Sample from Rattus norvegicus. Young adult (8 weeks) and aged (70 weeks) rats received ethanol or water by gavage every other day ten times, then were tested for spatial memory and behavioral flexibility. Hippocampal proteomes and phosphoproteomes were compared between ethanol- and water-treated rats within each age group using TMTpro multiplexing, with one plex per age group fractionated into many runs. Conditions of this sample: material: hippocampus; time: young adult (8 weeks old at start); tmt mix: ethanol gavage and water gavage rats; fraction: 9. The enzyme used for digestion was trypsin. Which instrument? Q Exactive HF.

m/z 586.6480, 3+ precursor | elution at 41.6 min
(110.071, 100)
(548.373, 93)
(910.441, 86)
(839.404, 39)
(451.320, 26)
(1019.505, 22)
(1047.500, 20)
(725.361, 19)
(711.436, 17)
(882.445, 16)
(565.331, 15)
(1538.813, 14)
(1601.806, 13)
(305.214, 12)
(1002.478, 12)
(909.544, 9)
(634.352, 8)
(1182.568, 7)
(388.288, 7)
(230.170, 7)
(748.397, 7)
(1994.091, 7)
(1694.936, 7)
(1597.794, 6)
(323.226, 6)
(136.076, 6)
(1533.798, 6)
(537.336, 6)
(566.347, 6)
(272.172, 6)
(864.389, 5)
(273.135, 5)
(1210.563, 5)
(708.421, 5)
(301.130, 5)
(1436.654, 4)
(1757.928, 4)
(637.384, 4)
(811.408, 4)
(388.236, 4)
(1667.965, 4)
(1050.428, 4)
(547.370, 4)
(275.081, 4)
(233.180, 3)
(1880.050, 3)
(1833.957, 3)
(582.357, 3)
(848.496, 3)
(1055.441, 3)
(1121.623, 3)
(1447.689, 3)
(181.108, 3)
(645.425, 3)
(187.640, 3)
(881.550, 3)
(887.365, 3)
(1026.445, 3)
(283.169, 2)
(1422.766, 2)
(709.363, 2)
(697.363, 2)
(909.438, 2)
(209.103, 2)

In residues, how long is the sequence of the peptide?
9 amino acid residues.

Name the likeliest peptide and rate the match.
(+304.21)-PYC(+57.02)NAHYPK(+304.21)
Match confidence: secure, 99%
Alternative assignments: none in contention

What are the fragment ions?
451.320 [y1], 548.373 [y2], 711.436 [y3], 848.496 [y4], 565.331 [b2], 725.361 [b3], 839.404 [b4], 910.441 [b5], 1047.500 [b6], 1210.563 [b7], 537.336 [a2], 697.363 [a3], 811.408 [a4], 882.445 [a5], 1019.505 [a6], 1182.568 [a7], 1757.928 [p], 181.108 [int(AH-CO)], 209.103 [int(AH)], 273.135 [int(HY-CO)], 275.081 [int(C(+57.02)N)], 301.130 [int(HY)], 110.071 [imm. H], 136.076 [imm. Y], 305.214 [intact tag]

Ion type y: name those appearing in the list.
y1, y2, y3 and y4.

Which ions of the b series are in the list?
b2, b3, b4, b5, b6 and b7.

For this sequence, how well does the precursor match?
From the calculated m/z, 586.6478, an error of +0.3 ppm follows.